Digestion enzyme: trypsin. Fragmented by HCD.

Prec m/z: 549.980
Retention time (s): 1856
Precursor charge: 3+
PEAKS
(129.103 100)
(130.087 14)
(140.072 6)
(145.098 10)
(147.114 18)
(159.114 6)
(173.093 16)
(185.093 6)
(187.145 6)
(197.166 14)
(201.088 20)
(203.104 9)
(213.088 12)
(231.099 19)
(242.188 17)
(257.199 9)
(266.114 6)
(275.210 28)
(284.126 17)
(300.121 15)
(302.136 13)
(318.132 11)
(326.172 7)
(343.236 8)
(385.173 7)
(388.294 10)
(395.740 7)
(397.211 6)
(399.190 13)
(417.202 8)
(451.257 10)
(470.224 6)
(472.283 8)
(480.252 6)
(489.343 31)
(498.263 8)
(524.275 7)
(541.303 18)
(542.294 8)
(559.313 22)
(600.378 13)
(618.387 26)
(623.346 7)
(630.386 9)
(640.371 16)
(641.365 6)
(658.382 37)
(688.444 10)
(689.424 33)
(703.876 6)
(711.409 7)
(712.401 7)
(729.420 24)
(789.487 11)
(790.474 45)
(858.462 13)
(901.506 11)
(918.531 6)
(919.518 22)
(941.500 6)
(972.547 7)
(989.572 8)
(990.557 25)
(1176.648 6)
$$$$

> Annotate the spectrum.
147.114 is y1 +K, 275.210 is y2 +K, 388.294 is y3 +I, 489.343 is y4 +T, 618.387 is y5 +Q[Deamidated], 689.424 is y6 +A, 790.474 is y7 +T, 395.740 is y7^2+, 919.518 is y8 +E, 990.557 is y9 +A, 1176.648 is y11 +SV, 703.876 is y13^2+ +TE, 242.188 is b2 +KI, 343.236 is b3 +T, 472.283 is b4 +E, 559.313 is b5 +S, 658.382 is b6 +V, 729.420 is b7 +A, 858.462 is b8 +E, 129.103 is y1-H2O, 130.087 is y1-NH3, 257.199 is y2-H2O, 600.378 is y5-H2O, 901.506 is y8-H2O, 451.257 is y8-H2O^2+, 972.547 is y9-H2O, 541.303 is b5-H2O, 640.371 is b6-H2O, 711.409 is b7-H2O, 941.500 is b9-H2O, 630.386 is a6, 145.098 is internal TA-CO, 173.093 is internal TA, 201.088 is internal AE, 203.104 is internal TE-CO, 213.088 is internal TE-H2O, 231.099 is internal TE, 284.126 is internal AET-H2O, 300.121 is internal TES-H2O, 302.136 is internal AET, 318.132 is internal TES, 417.202 is internal TESV

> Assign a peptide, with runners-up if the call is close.
KITESVAETAQ[Deamidated]TIKK
Confidence: 99%

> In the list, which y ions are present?
y1, y2, y3, y4, y5, y6, y7, y8, y9, y11 and y13.

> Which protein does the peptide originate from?
Synapse-associated protein 1 (SYAP1, Q96A49), residues 71 to 85.

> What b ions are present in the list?
b2, b3, b4, b5, b6, b7 and b8.

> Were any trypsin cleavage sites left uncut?
Missed sites: 2, after K1 and K14.